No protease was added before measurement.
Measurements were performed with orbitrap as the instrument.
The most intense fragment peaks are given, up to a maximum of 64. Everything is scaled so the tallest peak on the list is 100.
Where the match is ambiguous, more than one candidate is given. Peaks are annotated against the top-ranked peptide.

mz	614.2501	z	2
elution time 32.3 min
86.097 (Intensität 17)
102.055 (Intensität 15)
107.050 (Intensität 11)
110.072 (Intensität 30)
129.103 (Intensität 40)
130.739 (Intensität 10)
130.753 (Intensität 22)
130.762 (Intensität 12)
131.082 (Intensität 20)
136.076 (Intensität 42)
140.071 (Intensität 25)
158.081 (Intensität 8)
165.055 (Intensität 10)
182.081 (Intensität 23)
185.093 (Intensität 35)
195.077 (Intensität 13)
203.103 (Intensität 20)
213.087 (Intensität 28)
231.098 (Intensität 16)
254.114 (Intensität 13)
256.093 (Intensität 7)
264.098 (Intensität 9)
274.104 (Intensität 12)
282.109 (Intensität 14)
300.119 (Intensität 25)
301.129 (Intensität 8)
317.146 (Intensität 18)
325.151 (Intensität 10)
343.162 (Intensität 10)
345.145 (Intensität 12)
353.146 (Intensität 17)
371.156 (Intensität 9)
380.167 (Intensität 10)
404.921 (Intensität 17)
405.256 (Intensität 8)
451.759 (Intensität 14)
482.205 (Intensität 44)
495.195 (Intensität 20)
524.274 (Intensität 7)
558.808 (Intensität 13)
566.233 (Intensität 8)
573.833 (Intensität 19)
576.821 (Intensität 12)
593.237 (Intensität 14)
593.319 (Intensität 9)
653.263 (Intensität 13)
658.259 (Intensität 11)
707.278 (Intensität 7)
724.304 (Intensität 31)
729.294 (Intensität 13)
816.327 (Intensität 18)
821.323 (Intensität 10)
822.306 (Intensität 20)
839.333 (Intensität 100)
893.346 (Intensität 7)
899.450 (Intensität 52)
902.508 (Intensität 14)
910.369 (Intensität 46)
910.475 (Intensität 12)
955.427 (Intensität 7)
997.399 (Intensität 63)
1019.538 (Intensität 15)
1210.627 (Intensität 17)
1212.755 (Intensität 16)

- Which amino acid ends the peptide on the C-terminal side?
  Y (tyrosine).

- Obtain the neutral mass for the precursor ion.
  That works out to 1226.486 Da: (m/z − 1.00728) × 2.

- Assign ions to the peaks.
  102.055 -> a1; 110.072 -> imm H; 136.076 -> imm Y; 182.081 -> y1; 203.103 -> a2; 213.087 -> b2-H2O; 231.098 -> b2; 256.093 -> SAD-H2O internal; 274.104 -> SAD internal; 300.119 -> b3-H2O; 301.129 -> HY internal; 345.145 -> y2; 371.156 -> b4-H2O; 380.167 -> NQH internal; 482.205 -> y3; 495.195 -> DNQH internal; 593.237 -> y4-NH3; 707.278 -> y5-NH3; 724.304 -> y5; 821.323 -> y6-H2O; 822.306 -> y6-NH3; 839.333 -> y6; 893.346 -> y7-NH3; 910.369 -> y7; 997.399 -> y8

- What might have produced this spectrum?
  ETSADNQHYY, 0.99

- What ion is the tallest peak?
  For m/z 839.333, the assignment is y6: the last 6 residues (DNQHYY), charge 1+.

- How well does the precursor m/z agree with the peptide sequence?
  The m/z calculates to 614.2493, so the error is +1.3 ppm.

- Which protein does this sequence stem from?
  WD repeat-containing protein 11 (WDR11, Q9BZH6), residues 1019 to 1028.